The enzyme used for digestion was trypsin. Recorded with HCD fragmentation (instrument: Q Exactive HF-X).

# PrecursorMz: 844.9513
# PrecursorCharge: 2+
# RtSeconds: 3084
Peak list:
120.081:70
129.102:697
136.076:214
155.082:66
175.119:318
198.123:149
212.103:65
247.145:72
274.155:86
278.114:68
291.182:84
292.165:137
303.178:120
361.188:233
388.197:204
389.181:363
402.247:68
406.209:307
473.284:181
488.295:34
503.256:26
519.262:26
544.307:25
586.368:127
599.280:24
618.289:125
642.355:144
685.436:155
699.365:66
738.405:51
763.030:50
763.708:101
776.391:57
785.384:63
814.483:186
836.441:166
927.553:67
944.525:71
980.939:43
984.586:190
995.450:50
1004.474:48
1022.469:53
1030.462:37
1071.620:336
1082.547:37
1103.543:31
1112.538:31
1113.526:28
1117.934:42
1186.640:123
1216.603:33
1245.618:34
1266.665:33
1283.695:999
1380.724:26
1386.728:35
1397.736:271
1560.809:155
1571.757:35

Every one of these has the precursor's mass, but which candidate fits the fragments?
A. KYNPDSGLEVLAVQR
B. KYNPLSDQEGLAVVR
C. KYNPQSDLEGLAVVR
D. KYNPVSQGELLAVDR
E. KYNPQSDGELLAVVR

Option: A; peptide: KYNPDSGLEVLAVQR. b and y ions matched: 24 for A, 11 for B, 11 for C, 10 for D and 11 for E.

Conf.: 99%
Marked peaks:
| m/z | ion |
|---|---|
| 1283.695 | y12 |
| 389.181 | b3-NH3 |
| 1071.620 | y10 |
| 175.119 | y1 |
| 406.209 | b3 |
| 1397.736 | y13 |
| 136.076 | Imm-Y |
| 388.197 | b3-H2O |
| 984.586 | y9 |
| 814.483 | y7 |
| 473.284 | y4 |
| 836.441 | p-NH3^2 |
| 685.436 | y6 |
| 1560.809 | y14 |
| 642.355 | y12^2 |
| 292.165 | b2 |
| 586.368 | y5 |
| 618.289 | b5 |
| 1186.640 | y11 |
| 303.178 | y2 |
| 274.155 | b2-H2O |
| 402.247 | y3 |
| 278.114 | YN internal |
| 927.553 | y8 |
| 699.365 | y13^2 |
| 212.103 | NP internal |
| 1004.474 | b9 |
| 1386.728 | b13 |
| 1216.603 | b11 |
| 1266.665 | y12-NH3 |
| 1103.543 | b10 |
| 1380.724 | y13-NH3 |
| 503.256 | b4 |